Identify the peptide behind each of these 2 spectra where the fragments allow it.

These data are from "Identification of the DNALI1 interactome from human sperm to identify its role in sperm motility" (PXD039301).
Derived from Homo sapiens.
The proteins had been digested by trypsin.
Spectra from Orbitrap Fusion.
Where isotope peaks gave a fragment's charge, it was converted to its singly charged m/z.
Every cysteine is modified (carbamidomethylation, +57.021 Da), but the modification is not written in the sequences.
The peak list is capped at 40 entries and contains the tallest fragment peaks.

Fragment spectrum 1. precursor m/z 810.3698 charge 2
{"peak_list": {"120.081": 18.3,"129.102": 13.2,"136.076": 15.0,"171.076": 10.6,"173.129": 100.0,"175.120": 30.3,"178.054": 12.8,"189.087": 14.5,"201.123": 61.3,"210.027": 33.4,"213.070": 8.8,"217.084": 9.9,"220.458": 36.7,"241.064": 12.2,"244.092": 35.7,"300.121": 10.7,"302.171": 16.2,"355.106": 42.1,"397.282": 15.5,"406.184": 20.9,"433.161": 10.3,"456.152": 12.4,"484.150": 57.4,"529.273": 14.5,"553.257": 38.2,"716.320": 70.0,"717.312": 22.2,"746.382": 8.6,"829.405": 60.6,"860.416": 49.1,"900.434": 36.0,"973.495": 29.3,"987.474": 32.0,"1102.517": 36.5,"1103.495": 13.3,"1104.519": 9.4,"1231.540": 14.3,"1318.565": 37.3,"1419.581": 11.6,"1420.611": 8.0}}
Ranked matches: not identified

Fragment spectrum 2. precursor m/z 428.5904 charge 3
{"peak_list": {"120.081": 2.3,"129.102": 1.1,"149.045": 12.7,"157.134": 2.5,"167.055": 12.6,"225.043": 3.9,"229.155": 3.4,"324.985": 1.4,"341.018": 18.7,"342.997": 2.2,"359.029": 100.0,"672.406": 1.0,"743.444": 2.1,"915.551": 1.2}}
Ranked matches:
1. ALPSPIEKTISK (60%)
Peak assignments:
129.10 → y1-H2O
157.13 → a2
915.55 → y8